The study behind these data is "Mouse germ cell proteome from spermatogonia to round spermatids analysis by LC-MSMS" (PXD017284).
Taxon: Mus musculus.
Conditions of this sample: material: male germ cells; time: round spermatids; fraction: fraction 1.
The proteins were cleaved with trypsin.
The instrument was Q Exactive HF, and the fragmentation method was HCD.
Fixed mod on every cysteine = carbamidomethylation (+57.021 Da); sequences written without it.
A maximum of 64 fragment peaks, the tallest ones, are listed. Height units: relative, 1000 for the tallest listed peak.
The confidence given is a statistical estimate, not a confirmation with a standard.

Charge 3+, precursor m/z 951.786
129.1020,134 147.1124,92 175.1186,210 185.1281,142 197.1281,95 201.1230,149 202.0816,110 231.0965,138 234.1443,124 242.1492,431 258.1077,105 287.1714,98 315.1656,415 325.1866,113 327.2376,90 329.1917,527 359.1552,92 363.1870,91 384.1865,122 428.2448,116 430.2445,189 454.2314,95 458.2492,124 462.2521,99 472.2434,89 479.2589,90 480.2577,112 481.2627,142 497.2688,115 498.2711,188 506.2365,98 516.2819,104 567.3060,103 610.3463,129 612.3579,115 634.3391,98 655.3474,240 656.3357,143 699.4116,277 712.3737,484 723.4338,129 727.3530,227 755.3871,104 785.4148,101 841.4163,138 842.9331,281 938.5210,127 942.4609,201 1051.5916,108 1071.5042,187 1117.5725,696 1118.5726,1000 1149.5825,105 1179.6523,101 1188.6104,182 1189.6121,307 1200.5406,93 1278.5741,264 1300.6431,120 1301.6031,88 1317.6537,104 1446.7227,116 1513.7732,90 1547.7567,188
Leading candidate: ARPVWITNLQEDETEETEGPQTPGR (99%)
Elemental formula: C121H189N35O45; Calculated monoisotopic mass: 2852.3577 Da; Explained intensity: 27%; Bond coverage: 15 of 24; Source protein: WD repeat-containing protein 53 (Wdr53, Q9DB94); Taxon: Mus musculus; Order taken from the database: A1-W5, T7-N8, E11-E13, P20-Q21, P23-G24
Peak identities:
- y1, 175.1186
- y3, 329.1917
- internal GPQT, 384.1865
- y4, 430.2445
- b5, 610.3463
- y6, 655.3474
- y7, 712.3737
- b6, 723.4338
- y8, 841.4163
- b8, 938.5210
- y9, 942.4609
- b9, 1051.5916
- y10, 1071.5042
- b10, 1179.6523
- y11, 1200.5406
- y12, 1301.6031